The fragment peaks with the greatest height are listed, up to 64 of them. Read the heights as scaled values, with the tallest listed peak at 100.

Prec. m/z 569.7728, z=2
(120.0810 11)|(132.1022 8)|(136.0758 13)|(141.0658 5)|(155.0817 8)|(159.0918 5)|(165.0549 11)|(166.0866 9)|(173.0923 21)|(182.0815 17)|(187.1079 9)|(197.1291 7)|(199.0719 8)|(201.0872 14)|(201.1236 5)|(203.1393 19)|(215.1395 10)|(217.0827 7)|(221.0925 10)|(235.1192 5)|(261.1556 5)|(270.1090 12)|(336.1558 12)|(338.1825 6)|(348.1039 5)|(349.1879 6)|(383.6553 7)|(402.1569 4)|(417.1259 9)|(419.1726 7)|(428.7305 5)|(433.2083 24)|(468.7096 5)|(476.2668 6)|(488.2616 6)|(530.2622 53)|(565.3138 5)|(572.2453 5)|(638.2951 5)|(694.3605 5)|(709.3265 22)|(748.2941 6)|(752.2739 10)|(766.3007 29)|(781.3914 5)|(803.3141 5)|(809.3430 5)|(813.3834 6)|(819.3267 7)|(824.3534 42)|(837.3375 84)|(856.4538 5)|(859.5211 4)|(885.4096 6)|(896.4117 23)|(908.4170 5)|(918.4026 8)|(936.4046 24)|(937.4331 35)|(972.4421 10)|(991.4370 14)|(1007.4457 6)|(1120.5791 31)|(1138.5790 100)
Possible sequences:
1. HPESGEEAVAL | firm, 99%
Calculated monoisotopic mass: 1137.5302 Da
Matched intensity: 25%
Cleavages seen: 5 of 10
Measured neutral mass: 1137.531 Da
Assigned peaks:
132.1022,y1
203.1393,y2
235.1192,b2
383.6553,b7^2
419.1726,b8^2
468.7096,b9^2
748.2941,b7-H2O
766.3007,b7
809.3430,a8
819.3267,b8-H2O
837.3375,b8
908.4170,a9
918.4026,b9-H2O
936.4046,b9
1007.4457,b10

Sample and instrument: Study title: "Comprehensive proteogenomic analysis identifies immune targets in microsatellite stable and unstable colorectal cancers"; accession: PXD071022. The sample derives from Homo sapiens. Sample details: material: primary tumor tissue (rectum); clinical group: rectum adenocarcinoma; extract: HLA class I peptides (W6/32 immunoprecipitation). These peptides were analyzed without prior protease digestion. Analysis was carried out on Orbitrap Ascend.